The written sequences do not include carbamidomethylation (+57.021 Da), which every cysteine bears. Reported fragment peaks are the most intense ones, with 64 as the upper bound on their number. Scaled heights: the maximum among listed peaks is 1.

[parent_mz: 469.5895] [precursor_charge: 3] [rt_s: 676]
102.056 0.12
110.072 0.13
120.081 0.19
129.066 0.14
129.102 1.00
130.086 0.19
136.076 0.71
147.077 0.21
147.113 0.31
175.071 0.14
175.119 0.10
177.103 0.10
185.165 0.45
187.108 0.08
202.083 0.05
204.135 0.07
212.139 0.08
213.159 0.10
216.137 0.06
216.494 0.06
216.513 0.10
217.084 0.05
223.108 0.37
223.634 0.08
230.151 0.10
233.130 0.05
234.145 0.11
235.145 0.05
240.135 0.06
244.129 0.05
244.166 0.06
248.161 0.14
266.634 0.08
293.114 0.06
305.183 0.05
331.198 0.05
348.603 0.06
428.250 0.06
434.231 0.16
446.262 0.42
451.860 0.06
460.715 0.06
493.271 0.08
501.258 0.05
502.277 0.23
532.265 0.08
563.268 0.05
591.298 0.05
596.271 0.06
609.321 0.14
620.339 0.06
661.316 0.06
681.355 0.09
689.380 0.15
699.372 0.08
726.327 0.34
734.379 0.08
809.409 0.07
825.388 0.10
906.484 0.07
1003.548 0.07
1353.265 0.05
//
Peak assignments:
y1	147.113
y2	248.161
y4	446.262
y4++	223.634
y5	609.321
y8	906.484
y9	1003.548
y9++	502.277
b2	175.071
b7	699.372
y1-H2O	129.102
y1-NH3	130.086
y2-H2O	230.151
y3-H2O	331.198
y4-H2O	428.250
y9-H2O++	493.271
b7-H2O	681.355
a2	147.077
imm Y	136.076
Best hit: SSTKPPTVYPTTK
Estimated confidence: 0.99
Competing matches: none
Monoisotopic mass: 1405.7453 Da | Mass error: +1.0 ppm | Share of listed intensity explained: 49% | Backbone bonds with an ion: 8 of 12 | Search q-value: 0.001 | Source protein: AAA+ ATPase domain-containing protein (H312_00423, A0A059F5C6) | Protein's organism: Anncaliia algerae | Precursor neutral mass: 1405.747 Da | Order taken from the database: T3-K4, P6-T7, P10-T11

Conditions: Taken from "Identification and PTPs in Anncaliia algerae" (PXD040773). In terms of species, the sample is from Anncaliia algerae. The sample: material: purified polar tubes from germinated spores; extract: 2.5% SDS extract. The digestion used trypsin. MS instrument: Q Exactive HF | fragmentation: HCD.